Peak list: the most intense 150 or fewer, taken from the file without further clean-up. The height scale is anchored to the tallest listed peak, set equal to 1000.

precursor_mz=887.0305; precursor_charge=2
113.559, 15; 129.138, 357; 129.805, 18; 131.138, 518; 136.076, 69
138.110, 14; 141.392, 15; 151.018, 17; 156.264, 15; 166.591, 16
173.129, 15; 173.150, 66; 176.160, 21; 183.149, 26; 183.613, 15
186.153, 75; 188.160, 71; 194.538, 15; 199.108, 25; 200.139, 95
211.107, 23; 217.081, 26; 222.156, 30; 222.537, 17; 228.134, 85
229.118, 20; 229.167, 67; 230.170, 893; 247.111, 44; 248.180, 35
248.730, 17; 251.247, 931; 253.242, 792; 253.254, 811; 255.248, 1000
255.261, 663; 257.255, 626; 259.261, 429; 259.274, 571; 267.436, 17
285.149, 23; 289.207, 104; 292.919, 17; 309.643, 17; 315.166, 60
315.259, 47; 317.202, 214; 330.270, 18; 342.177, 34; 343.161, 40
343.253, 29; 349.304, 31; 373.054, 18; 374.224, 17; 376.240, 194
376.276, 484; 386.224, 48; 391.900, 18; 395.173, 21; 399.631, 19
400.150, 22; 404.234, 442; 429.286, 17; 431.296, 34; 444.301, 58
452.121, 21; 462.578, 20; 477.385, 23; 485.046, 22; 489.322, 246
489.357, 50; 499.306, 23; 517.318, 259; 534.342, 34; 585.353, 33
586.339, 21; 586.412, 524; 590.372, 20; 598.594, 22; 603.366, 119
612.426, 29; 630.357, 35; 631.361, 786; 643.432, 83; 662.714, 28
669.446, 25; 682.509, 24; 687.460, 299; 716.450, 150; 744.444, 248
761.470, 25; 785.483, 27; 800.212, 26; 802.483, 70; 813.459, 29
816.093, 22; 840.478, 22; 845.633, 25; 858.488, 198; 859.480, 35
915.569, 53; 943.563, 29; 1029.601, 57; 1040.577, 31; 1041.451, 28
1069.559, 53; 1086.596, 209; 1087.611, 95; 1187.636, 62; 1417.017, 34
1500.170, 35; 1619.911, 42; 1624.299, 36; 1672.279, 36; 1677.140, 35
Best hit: [TMT6plex]-SSININLDTPIK[TMT6plex]
Confidence: very strong
Modified residues: a TMT 6/10/11-plex tag on the N-terminus and a TMT 6/10/11-plex tag on K12 | Formula: C73[13C]8H139N17[15N]2O24 | Explained intensity: 45% | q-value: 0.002 | Specificity: one end was not made by the enzyme
Peak assignments: tag reporter (129.14), tag reporter (131.14), intact tag (230.17), a1 (289.21), int(SIN) (315.17), b1 (317.20), int(NIN) (342.18), int(NLD) (343.16), a2 (376.24), y1 (376.28), b2-H2O (386.22), b2 (404.23), a3 (489.32), y2 (489.36), b3-H2O (499.31), b3 (517.32), y3 (586.41), a4 (603.37), b4 (631.36), y4-H2O (669.45), y4 (687.46), a5 (716.45), b5 (744.44), y5 (802.48), b6-H2O (840.48), b6 (858.49), y6 (915.57), b8 (1086.60), b9 (1187.64)

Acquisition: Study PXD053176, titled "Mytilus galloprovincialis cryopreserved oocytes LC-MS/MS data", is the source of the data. The sample analysed here came from Mytilus galloprovincialis. Digested with trypsin. Data acquired on LTQ Orbitrap Elite.